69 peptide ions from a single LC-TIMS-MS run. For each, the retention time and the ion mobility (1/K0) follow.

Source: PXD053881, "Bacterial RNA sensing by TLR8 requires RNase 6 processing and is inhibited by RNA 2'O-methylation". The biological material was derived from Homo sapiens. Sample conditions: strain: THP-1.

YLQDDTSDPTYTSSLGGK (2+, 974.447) RT 41.8 min; 1/K0 = 1.099
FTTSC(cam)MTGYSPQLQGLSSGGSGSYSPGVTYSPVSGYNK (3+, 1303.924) RT 75.7 min; 1/K0 = 1.131
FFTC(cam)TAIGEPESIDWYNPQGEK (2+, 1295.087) RT 80.5 min; 1/K0 = 1.320
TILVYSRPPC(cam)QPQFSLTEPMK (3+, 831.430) RT 70.5 min; 1/K0 = 0.944
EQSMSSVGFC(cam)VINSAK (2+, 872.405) RT 62.3 min; 1/K0 = 1.084
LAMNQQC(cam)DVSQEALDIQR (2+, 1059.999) RT 55.6 min; 1/K0 = 1.163
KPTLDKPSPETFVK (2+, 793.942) RT 27.7 min; 1/K0 = 1.035
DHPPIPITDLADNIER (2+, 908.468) RT 71.0 min; 1/K0 = 1.070
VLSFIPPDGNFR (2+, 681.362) RT 71.2 min; 1/K0 = 0.948
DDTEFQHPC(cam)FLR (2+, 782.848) RT 51.2 min; 1/K0 = 1.010
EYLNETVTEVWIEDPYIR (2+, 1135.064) RT 86.2 min; 1/K0 = 1.254
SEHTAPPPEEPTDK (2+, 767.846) RT 13.5 min; 1/K0 = 0.992
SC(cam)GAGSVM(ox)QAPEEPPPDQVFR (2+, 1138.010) RT 47.7 min; 1/K0 = 1.203
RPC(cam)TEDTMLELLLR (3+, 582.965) RT 80.6 min; 1/K0 = 0.835
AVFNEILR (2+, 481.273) RT 54.3 min; 1/K0 = 0.829
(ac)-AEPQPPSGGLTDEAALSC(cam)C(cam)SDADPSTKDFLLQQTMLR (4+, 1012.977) RT 84.9 min; 1/K0 = 1.147
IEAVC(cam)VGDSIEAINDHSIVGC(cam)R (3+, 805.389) RT 69.7 min; 1/K0 = 0.991
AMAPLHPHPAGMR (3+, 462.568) RT 13.0 min; 1/K0 = 0.833
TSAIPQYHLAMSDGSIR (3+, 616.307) RT 53.2 min; 1/K0 = 0.834
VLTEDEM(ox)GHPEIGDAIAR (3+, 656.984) RT 41.1 min; 1/K0 = 0.876
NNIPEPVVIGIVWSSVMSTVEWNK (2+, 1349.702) RT 95.3 min; 1/K0 = 1.385
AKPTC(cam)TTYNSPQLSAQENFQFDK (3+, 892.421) RT 51.6 min; 1/K0 = 0.987
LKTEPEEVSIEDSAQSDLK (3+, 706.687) RT 44.2 min; 1/K0 = 0.886
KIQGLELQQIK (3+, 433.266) RT 37.8 min; 1/K0 = 0.766
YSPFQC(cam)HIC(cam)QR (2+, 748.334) RT 27.1 min; 1/K0 = 0.978
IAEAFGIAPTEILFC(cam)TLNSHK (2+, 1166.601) RT 88.7 min; 1/K0 = 1.395
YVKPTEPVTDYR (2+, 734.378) RT 22.8 min; 1/K0 = 0.975
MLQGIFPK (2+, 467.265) RT 53.4 min; 1/K0 = 0.846
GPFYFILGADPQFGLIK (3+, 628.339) RT 92.1 min; 1/K0 = 0.890
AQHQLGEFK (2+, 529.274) RT 10.2 min; 1/K0 = 0.861
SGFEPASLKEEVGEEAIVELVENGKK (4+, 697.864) RT 80.5 min; 1/K0 = 0.941
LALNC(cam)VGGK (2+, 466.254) RT 22.9 min; 1/K0 = 0.797
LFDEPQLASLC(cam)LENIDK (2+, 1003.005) RT 83.6 min; 1/K0 = 1.187
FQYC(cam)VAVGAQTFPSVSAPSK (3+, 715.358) RT 71.0 min; 1/K0 = 0.975
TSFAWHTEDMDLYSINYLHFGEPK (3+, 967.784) RT 83.6 min; 1/K0 = 1.150
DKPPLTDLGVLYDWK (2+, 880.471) RT 81.6 min; 1/K0 = 1.117
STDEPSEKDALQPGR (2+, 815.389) RT 14.2 min; 1/K0 = 1.016
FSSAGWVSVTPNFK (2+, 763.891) RT 70.4 min; 1/K0 = 1.001
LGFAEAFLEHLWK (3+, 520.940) RT 89.3 min; 1/K0 = 0.818
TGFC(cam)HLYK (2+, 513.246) RT 17.3 min; 1/K0 = 0.848
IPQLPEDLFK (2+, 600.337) RT 76.5 min; 1/K0 = 0.896
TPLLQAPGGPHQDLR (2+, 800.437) RT 36.7 min; 1/K0 = 1.025
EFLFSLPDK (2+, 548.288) RT 75.2 min; 1/K0 = 0.848
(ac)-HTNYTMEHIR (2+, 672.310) RT 13.8 min; 1/K0 = 0.929
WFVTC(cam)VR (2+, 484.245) RT 48.7 min; 1/K0 = 0.822
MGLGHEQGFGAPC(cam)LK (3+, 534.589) RT 44.8 min; 1/K0 = 0.776
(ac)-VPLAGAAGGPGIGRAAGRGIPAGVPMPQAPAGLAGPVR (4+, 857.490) RT 72.0 min; 1/K0 = 1.036
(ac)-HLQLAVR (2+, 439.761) RT 32.1 min; 1/K0 = 0.789
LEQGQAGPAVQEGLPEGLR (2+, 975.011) RT 54.0 min; 1/K0 = 1.129
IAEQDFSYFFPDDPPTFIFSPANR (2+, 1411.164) RT 92.4 min; 1/K0 = 1.372
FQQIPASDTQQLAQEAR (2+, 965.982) RT 48.7 min; 1/K0 = 1.127
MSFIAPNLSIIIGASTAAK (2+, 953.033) RT 89.1 min; 1/K0 = 1.166
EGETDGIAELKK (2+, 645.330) RT 19.9 min; 1/K0 = 0.945
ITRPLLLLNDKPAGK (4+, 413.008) RT 40.3 min; 1/K0 = 0.777
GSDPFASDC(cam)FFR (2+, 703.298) RT 69.4 min; 1/K0 = 0.965
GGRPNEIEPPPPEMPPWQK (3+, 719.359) RT 55.2 min; 1/K0 = 0.848
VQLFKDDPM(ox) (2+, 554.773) RT 35.1 min; 1/K0 = 0.864
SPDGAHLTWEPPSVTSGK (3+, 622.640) RT 50.0 min; 1/K0 = 0.814
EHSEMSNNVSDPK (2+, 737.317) RT 7.1 min; 1/K0 = 0.986
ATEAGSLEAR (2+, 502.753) RT 9.1 min; 1/K0 = 0.836
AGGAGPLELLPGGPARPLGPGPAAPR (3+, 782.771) RT 71.2 min; 1/K0 = 0.908
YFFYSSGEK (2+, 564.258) RT 41.8 min; 1/K0 = 0.874
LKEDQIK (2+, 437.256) RT 5.6 min; 1/K0 = 0.773
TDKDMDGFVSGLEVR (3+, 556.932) RT 59.8 min; 1/K0 = 0.791
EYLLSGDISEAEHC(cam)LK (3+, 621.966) RT 67.0 min; 1/K0 = 0.900
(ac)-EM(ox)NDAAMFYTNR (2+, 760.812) RT 51.0 min; 1/K0 = 0.984
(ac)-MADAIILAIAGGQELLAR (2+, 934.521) RT 95.5 min; 1/K0 = 1.270
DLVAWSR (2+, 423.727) RT 43.4 min; 1/K0 = 0.771
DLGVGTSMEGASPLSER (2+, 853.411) RT 60.5 min; 1/K0 = 1.059